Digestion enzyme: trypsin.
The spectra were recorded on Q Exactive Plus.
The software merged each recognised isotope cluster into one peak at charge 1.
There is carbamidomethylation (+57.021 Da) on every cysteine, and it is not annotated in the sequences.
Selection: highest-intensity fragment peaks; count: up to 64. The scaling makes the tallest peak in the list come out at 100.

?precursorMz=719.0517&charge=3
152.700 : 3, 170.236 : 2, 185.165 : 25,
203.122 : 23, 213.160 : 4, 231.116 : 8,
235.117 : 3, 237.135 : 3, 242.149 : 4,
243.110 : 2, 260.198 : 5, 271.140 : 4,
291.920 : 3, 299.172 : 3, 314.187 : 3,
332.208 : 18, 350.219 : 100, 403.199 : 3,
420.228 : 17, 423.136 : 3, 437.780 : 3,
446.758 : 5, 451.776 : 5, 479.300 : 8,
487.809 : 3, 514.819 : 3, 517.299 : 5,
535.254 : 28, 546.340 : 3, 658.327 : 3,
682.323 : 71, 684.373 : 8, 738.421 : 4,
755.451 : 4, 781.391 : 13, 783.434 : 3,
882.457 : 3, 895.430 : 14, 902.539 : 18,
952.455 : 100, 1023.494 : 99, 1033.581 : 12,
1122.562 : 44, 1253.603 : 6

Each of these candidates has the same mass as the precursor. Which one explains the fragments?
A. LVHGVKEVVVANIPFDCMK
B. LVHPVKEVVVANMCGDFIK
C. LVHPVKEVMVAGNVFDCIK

Answer C: LVHPVKEVMVAGNVFDCIK.

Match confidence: high, 99%
Fragment annotation: 185.165 = a2, 203.122 = internal-VM-CO, 213.160 = b2, 231.116 = internal-VM, 235.117 = internal-HP, 237.135 = internal-VH, 243.110 = internal-AGN, 260.198 = y2, 271.140 = internal-GNV, 332.208 = b3-H2O, 350.219 = b3, 403.199 = y3-NH3, 420.228 = y3, 423.136 = internal-FDC, 451.776 = b8^2+, 517.299 = b9^2+, 535.254 = y4, 546.340 = b5, 682.323 = y5, 684.373 = internal-PVKEVM, 781.391 = y6, 895.430 = y7, 902.539 = b8, 952.455 = y8, 1023.494 = y9, 1033.581 = b9, 1122.562 = y10, 1253.603 = y11